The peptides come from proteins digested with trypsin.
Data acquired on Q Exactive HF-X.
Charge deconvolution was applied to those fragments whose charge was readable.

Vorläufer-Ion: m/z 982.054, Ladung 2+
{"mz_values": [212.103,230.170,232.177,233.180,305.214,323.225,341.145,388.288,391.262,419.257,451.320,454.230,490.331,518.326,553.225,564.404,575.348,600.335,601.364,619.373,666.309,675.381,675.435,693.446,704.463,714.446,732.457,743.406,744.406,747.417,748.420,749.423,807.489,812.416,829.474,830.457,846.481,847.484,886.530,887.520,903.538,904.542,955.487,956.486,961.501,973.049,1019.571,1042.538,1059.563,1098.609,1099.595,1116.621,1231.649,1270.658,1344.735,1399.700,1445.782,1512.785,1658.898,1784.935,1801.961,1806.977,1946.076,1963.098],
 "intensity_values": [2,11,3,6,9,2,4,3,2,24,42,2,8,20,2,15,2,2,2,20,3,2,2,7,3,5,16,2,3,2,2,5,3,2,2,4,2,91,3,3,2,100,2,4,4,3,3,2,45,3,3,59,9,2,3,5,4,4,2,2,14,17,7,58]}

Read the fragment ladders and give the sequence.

Precursor m/z 982.054 at 2+ works out to 1962.093 Da neutral mass.

y series, reading in from the C-terminus, initial value water plus a proton (19.018):
y1 451.320: +432.302 = K(+304.21)
y2 564.404: +113.084 = L/I
y3 693.446: +129.042 = E
y4 807.489: +114.043 = N
y5 904.542: +97.053 = P
y6 1019.571: +115.029 = D
y7 1116.621: +97.050 = P
y8 1231.649: +115.028 = D
y9 1344.735: +113.086 = L/I
y10 1445.782: +101.047 = T
What is left from the last y ion to MH+: 517.32 = a gap that fits G + R, or N + V, after taking off the terminal +304.21 (order open)

b-ion ladder, read starting at the N-terminus, from a single proton (1.007):
b1 419.257: +418.250 = N with the terminal +304.21
b2 518.326: +99.069 = V
b3 619.373: +101.047 = T
b4 732.457: +113.084 = L/I
b5 847.484: +115.027 = D
b7 1059.563: +212.079 = a gap that fits D + P (order open)
b9 1270.658: +211.095 = a gap that fits N + P (order open)
b10 1399.700: +129.042 = E
b11 1512.785: +113.085 = L/I
Last b -> MH+ - H2O (whole peptide): 432.31 = K(+304.21)

Answer: the peptide is [+304.2071]-NVTLDPDPNEIK[+304.2071], with calculated mass 1962.092 Da. The mass differences alone cannot distinguish L from I.

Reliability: 99%
Identified fragments: 451.320 y1, 564.404 y2, 693.446 y3, 807.489 y4, 904.542 y5, 1019.571 y6, 1116.621 y7, 1231.649 y8, 1344.735 y9, 1445.782 y10, 419.257 b1, 518.326 b2, 619.373 b3, 732.457 b4, 847.484 b5, 1059.563 b7, 1270.658 b9, 1399.700 b10, 1512.785 b11, 675.435 y3-H2O, 886.530 y5-H2O, 887.520 y5-NH3, 1098.609 y7-H2O, 1099.595 y7-NH3, 601.364 b3-H2O, 714.446 b4-H2O, 829.474 b5-H2O, 830.457 b5-NH3, 1042.538 b7-NH3, 391.262 a1, 490.331 a2, 704.463 a4, 973.049 precursor-H2O++, 1963.098 precursor, 212.103 int PN, 341.145 int PNE, 454.230 int PNEI, 553.225 int PDPNE, 666.309 int PDPNEI, 305.214 tag ion